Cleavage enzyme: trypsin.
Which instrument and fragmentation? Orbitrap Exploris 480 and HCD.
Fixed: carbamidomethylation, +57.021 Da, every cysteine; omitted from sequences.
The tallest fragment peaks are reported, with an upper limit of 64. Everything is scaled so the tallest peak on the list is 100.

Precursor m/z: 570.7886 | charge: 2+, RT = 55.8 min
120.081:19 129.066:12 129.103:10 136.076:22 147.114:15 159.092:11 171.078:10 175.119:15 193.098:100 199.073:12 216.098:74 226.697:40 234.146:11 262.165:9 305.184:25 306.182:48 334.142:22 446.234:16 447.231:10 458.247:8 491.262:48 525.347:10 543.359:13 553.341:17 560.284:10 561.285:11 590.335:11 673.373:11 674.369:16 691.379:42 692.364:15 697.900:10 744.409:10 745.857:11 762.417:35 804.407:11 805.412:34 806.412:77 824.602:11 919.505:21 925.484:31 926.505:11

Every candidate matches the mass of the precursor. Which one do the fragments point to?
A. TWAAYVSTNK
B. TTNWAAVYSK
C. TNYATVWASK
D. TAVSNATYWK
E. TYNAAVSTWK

Option C, TNYATVWASK. Tally of matched b and y ions: 1 for A, 2 for B, 9 for C, 1 for D and 3 for E.

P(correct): 0.99
Marked peaks: 129.10 y1-H2O; 136.08 imm Y; 147.11 y1; 159.09 imm W; 199.07 b2-NH3; 216.10 b2; 234.15 y2; 305.18 y3; 491.26 y4; 590.34 y5; 673.37 y6-H2O; 691.38 y6; 744.41 y7-H2O; 762.42 y7; 925.48 y8